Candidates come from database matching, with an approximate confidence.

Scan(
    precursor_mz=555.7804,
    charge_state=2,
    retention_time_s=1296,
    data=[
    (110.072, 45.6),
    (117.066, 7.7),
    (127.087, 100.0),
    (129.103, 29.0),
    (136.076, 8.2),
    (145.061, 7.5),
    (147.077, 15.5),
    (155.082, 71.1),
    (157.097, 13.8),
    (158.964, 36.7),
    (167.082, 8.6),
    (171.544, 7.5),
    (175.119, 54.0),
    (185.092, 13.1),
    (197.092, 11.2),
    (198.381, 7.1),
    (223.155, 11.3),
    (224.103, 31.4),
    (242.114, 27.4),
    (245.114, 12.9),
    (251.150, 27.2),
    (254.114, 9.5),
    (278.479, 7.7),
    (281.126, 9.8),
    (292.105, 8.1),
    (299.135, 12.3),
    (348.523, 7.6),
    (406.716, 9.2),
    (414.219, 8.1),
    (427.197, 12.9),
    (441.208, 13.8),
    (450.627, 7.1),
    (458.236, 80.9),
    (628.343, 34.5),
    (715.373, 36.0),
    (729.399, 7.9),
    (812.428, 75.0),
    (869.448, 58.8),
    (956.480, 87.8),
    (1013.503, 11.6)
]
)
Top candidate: GPSGPSGLPGER, very strong
Formula: C46H75N15O17; Calculated mass: 1109.5465 Da; Error: -0.3 ppm; Bond coverage: 7 of 11; Source protein: Collagen alpha-2(I) chain (COL1A2, P08123); Location: 634-645; Taxon: Homo sapiens; Precursor neutral mass: 1109.546 Da; Termini: one end was not made by the enzyme
Peak identities: 175.119 -> y1 | 458.236 -> y4 | 628.343 -> y6 | 715.373 -> y7 | 812.428 -> y8 | 406.716 -> y8^2 | 869.448 -> y9 | 956.480 -> y10 | 155.082 -> b2 | 242.114 -> b3 | 299.135 -> b4 | 441.208 -> y4-NH3 | 224.103 -> b3-H2O | 281.126 -> b4-H2O | 127.087 -> a2 | 117.066 -> int SG-CO | 145.061 -> int SG | 157.097 -> int PS-CO | 167.082 -> int PS-H2O | 185.092 -> int PS

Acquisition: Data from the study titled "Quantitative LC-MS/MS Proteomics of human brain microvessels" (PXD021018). The sample was obtained from Homo sapiens. Experimental condition: material: brain microvessels; extract: tryptic peptides (FASP). Digestion protease: trypsin. Mass spectrometer Q Exactive HF, fragmentation HCD.